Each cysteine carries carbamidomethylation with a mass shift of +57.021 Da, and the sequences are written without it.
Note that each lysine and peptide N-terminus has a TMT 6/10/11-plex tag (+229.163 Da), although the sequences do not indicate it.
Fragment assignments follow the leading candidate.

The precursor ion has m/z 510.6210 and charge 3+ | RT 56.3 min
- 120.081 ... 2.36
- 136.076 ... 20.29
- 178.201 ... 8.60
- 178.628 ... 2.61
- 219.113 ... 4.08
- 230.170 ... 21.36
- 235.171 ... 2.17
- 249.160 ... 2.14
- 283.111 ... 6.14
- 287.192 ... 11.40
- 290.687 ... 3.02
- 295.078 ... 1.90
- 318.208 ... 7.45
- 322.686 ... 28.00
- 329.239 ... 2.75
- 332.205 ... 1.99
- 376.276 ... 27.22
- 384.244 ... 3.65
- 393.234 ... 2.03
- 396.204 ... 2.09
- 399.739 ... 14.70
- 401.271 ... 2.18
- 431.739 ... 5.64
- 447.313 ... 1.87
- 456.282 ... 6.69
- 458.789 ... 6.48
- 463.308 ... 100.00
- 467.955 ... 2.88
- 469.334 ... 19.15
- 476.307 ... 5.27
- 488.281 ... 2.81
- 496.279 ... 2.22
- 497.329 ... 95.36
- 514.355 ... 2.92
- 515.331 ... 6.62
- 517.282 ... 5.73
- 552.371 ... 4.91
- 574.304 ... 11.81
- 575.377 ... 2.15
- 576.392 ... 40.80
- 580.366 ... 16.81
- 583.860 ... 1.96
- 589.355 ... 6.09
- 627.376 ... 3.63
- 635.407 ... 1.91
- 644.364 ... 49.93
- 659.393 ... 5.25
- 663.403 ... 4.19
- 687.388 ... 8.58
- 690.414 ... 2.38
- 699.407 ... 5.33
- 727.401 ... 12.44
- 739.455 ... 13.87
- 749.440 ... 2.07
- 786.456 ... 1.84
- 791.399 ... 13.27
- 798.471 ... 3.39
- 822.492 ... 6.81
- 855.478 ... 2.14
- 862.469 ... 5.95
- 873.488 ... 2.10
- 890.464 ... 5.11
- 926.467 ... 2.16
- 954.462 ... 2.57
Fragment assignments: immonium Y (136.076), cleaved tag (230.170), b1 (287.192), int(M[Oxidation]M[Oxidation]) (295.078), y1 (376.276), b2 (384.244), y2 (463.308), a3 (469.334), b3 (497.329), y3 (576.392), b4-CH4SO (580.366), b4 (644.364), b5-CH4SO (727.401), y4 (739.455), b5 (791.399), y5-CH4SO (822.492), b6-CH4SO (890.464), a6 (926.467), b6 (954.462)
Proposed sequence: GPLM[Oxidation]M[Oxidation]YISK
Match confidence: 0.99
Formula: C63[13C]8H118N12[15N]2O18S2 | Theoretical neutral mass: 1528.8399 Da | Precursor error: +0.8 ppm | Explained intensity: 68% | Backbone bonds with an ion: 8 of 8 | Protein: Elongation factor 2 (Eef2, P58252) | Location: 392-400 | Organism: Mus musculus | Neutral mass: 1528.841 Da | Order taken from the database: none

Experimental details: The sample originates from Mus musculus. Conditions of this sample: run type: fraction series; material: liver; genotype: Hlcs floxed; time: 24 h fasted; tmt mix: eGFP-injected control and iCre-injected Hlcs liver knockout; fraction: 12. Digest: trypsin. The spectra come from Orbitrap Fusion Lumos, and fragmentation was by HCD.